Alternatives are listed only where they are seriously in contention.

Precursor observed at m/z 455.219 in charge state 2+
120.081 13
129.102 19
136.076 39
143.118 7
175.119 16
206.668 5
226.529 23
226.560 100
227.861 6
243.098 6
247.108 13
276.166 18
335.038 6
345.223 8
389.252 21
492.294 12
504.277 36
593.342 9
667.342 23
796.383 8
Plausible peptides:
1. (+42.01)-AEYDLTR - 99%
Molecular formula: C39H60N10O15; Calculated monoisotopic mass: 908.4240 Da; Explained intensity: 43%; Cleavages seen: 6 of 6; Protein match: Eukaryotic translation initiation factor 3 subunit E (INT6, S8FJG6); Stretches of unproven order: none
Interpreted peaks: immonium Y = 136.076; y_1 = 175.119; b_2 = 243.098; y_2 = 276.166; y_3 = 389.252; y_4 = 504.277; y_5 = 667.342; y_6 = 796.383

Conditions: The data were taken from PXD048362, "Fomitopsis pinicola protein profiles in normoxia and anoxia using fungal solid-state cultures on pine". The sample derives from Fomitopsis pinicola. The protease used was trypsin. Spectra were acquired on Orbitrap Exploris 480.